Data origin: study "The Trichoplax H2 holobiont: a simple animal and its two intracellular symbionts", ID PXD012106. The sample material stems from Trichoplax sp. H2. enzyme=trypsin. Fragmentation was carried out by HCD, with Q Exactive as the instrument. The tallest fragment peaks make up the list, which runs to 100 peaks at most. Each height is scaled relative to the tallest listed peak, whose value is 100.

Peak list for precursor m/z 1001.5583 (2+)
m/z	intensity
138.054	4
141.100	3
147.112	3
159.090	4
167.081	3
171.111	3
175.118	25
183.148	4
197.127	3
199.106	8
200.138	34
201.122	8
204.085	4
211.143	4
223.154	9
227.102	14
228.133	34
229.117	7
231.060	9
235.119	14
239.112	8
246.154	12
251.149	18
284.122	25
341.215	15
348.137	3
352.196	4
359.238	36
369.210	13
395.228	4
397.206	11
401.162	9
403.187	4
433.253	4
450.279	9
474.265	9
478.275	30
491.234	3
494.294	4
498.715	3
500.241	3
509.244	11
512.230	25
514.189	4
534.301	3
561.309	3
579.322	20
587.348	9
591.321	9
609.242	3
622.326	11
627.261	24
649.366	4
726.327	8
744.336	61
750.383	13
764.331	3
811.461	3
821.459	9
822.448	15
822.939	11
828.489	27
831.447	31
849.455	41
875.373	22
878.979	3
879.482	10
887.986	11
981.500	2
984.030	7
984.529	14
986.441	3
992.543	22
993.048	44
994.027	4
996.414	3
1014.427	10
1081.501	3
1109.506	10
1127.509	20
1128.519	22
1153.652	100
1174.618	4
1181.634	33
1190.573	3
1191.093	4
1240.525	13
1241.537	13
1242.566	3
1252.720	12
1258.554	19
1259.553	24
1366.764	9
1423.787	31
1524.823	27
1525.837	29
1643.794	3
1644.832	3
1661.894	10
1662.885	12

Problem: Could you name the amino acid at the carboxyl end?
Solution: R = arginine.

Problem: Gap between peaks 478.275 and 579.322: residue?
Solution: Taking the difference yields 101.047, in agreement with threonine (T), residue mass 101.048.

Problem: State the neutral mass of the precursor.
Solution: Multiplying (m/z − 1.00728) by 2 gives a neutral mass of 2001.102 Da.

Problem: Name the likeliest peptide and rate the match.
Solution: NILHTGNVPLDQIIDIAR
Confidence in the match: almost certain, 99%

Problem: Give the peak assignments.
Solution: 175.118 is y(1)+ | 183.148 is internal PL-CO | 197.127 is internal VP | 200.138 is a(2)+ | 201.122 is internal LD-CO | 211.143 is internal PL | 223.154 is internal LH-CO | 228.133 is b(2)+ | 229.117 is internal LD | 239.112 is internal HT | 246.154 is y(2)+ | 251.149 is internal LH | 341.215 is b(3)+ | 352.196 is internal LHT | 359.238 is y(3)+ | 450.279 is a(4)+ | 474.265 is y(4)+ | 478.275 is b(4)+ | 561.309 is b(5)-H2O+ | 579.322 is b(5)+ | 587.348 is y(5)+ | 750.383 is b(7)+ | 811.461 is y(7)-NH3+ | 821.459 is a(8)+ | 822.939 is y(15)-NH3++ | 828.489 is y(7)+ | 831.447 is y(15)++ | 849.455 is b(8)+ | 878.979 is b(16)++ | 879.482 is y(16)-NH3++ | 887.986 is y(16)++ | 992.543 is prec-H2O++ | 993.048 is prec-H2O++ iso1 | 1153.652 is y(10)+ | 1174.618 is b(11)+ | 1252.720 is y(11)+ | 1366.764 is y(12)+ | 1423.787 is y(13)+ | 1524.823 is y(14)+ | 1525.837 is y(14)+ iso1 | 1661.894 is y(15)+ | 1662.885 is y(15)+ iso1
Likely co-fragmented peptide: HPWDDISYIMPEGLDDV [z=2] - 235.119 is b(2)+ | 348.137 is y(3)+ | 744.336 is y(7)+ | 764.331 is b(6)+ | 875.373 is y(8)+ | 1014.427 is b(8)+ | 1127.509 is b(9)+ | 1258.554 is b(10)+